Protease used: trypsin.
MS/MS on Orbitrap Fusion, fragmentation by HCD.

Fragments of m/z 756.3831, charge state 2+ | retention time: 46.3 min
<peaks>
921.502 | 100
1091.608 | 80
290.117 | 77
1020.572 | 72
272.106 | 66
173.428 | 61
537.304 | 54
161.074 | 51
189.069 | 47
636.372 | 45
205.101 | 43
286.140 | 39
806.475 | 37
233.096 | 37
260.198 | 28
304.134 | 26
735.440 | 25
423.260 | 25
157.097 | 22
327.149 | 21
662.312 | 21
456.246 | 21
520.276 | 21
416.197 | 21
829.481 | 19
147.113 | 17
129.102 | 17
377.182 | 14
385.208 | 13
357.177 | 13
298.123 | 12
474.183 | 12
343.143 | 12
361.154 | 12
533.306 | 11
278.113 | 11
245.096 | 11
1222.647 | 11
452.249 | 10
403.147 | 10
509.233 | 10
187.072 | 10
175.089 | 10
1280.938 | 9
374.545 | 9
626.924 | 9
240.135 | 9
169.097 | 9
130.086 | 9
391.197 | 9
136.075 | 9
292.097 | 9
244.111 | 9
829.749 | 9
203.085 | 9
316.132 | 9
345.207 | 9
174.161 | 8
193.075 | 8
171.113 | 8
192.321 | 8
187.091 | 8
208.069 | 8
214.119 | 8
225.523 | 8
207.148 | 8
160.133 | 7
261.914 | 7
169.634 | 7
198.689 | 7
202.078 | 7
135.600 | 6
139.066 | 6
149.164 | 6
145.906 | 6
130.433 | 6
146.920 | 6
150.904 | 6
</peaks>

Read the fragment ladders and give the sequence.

Charge 2+ and m/z 756.3831 put the neutral mass of the precursor at 1510.752 Da.

From a start of water plus a proton (19.018), the y ions read from the C-terminal end:
y1 147.113: +128.095 = K
y2 260.198: +113.085 = L/I
y3 423.260: +163.062 = Y
y4 537.304: +114.044 = N
y5 636.372: +99.068 = V
y6 735.440: +99.068 = V
y7 806.475: +71.035 = A
y8 921.502: +115.027 = D
y9 1020.572: +99.070 = V
y10 1091.608: +71.036 = A
y11 1222.647: +131.039 = M
Subtracting the last y ion from MH+: 289.11 = a gap of unknown composition

b series | from N-terminus | start H+ (1.007):
b2 189.069: +188.062 = a gap, perhaps G + M, or S + T
b3 290.117: +101.048 = T

From these steps alone: <188.062>TMAVDAVVNYLK. Leu and Ile weigh the same, so both are written L.

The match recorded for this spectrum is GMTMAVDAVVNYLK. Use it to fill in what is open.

The gap of 188.062 is GM, calculated 188.062.
Peptide mass: 1510.752 Da (calculated).

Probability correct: 99%
Annotated peaks:
* 147.11 = y1
* 260.20 = y2
* 423.26 = y3
* 537.30 = y4
* 636.37 = y5
* 735.44 = y6
* 806.48 = y7
* 921.50 = y8
* 1020.57 = y9
* 1091.61 = y10
* 1222.65 = y11
* 189.07 = b2
* 290.12 = b3
* 129.10 = y1-H2O
* 130.09 = y1-NH3
* 520.28 = y4-NH3
* 452.25 = y8-H2O 2+
* 272.11 = b3-H2O
* 403.15 = b4-H2O
* 474.18 = b5-H2O
* 161.07 = a2
* 171.11 = internal-AV
* 175.09 = internal-MA-CO
* 187.07 = internal-DA
* 203.09 = internal-MA
* 205.10 = internal-MT-CO
* 214.12 = internal-VN
* 233.10 = internal-MT
* 278.11 = internal-NY
* 286.14 = internal-AVD
* 304.13 = internal-TMA
* 357.18 = internal-AVDA
* 377.18 = internal-VNY
* 385.21 = internal-VDAV
* 391.20 = internal-NYL
* 136.08 = imm. Y